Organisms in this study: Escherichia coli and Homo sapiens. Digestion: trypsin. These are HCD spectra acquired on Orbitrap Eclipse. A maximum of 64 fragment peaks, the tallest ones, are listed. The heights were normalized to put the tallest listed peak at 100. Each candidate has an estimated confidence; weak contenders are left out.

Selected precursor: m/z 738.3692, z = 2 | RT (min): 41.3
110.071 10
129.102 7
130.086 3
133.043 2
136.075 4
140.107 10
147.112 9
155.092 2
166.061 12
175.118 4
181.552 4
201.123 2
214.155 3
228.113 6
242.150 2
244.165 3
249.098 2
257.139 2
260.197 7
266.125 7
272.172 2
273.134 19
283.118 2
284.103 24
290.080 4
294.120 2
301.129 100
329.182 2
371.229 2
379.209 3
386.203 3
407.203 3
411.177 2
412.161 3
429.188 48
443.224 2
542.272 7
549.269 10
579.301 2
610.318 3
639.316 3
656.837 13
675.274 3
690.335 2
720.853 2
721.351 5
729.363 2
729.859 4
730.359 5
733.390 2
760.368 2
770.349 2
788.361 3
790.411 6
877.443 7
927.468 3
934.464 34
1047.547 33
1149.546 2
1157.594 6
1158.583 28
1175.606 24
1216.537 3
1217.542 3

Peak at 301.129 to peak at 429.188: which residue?
The two peaks differ by 128.059; this matches glutamine (Q), residue mass 128.059.

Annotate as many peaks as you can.
147.112 [y1], 260.197 [y2], 549.269 [y4], 733.390 [y5], 790.411 [y6], 877.443 [y7], 934.464 [y8], 1047.547 [y9], 1175.606 [y10], 656.837 [y11²⁺], 301.129 [b2], 429.188 [b3], 542.272 [b4], 927.468 [b8], 1216.537 [b10], 129.102 [y1-H2O], 130.086 [y1-NH3], 371.229 [y3-H2O], 1157.594 [y10-H2O], 1158.583 [y10-NH3], 579.301 [y10-H2O²⁺], 283.118 [b2-H2O], 411.177 [b3-H2O], 412.161 [b3-NH3], 273.134 [a2], 729.363 [p-H2O²⁺], 729.859 [p-NH3²⁺], 214.155 [internal QI-CO], 242.150 [internal QI], 266.125 [internal HQ], 290.080 [internal C(+57.02)E], 329.182 [internal SGK(+56.03)], 379.209 [internal HQI], 386.203 [internal QIGS], 110.071 [imm H], 133.043 [imm C(cam)], 136.075 [imm Y], 730.359 [p-NH3²⁺ 13C], 1217.542 [b10 13C]

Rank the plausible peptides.
YHQIGSGK(+56.03)C(+57.02)EIK, probability 90%